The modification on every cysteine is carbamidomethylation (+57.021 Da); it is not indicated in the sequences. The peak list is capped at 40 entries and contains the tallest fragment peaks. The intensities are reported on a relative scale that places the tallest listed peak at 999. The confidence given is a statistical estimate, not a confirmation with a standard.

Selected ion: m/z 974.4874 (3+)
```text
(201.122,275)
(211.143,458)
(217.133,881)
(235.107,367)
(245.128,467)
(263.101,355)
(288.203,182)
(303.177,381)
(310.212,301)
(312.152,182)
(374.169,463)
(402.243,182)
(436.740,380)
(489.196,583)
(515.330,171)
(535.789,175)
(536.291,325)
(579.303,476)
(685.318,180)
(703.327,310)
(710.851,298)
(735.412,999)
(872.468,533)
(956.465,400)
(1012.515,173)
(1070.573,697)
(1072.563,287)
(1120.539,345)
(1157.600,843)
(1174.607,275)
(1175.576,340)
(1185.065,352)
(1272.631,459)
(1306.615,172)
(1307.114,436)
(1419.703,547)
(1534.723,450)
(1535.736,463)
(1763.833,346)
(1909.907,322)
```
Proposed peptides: {"VPLPFEDTLFDIDFDSPTHGYLVGAR": 0.90}
Calculated mass: 2920.4283 Da; Mass error: +4.1 ppm; Intensity explained: 75%; Backbone bonds with an ion: 12 of 25; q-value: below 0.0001; Measured neutral mass: 2920.440 Da; Residues whose order the peaks leave open: V1-L3, P4-L9, F10-I12, P17-T18, G20-Y21, G24-R26
Peaks accounted for: 211.143 (PL internal), 217.133 (PF-CO internal), 235.107 (FD-CO internal), 245.128 (PF internal), 263.101 (FD internal), 303.177 (y3), 310.212 (b3), 374.169 (PFE internal), 402.243 (y4), 436.740 (y8++), 489.196 (PFED internal), 515.330 (y5), 535.789 (y10++), 579.303 (y11++), 703.327 (PFEDTL internal), 735.412 (y7), 872.468 (y8), 1070.573 (y10), 1157.600 (y11), 1272.631 (y12), 1306.615 (y23++), 1307.114 (y23++ isotope), 1419.703 (y13), 1534.723 (y14), 1535.736 (y14 isotope), 1909.907 (y17)

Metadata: Sample organism: Phaeodactylum tricornutum. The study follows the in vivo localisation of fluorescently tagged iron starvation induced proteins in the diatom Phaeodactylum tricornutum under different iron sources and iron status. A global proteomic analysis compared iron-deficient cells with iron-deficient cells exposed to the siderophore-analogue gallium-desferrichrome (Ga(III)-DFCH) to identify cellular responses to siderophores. Sample conditions: material: cells. The protease here was trypsin. Data were collected on Q Exactive Plus.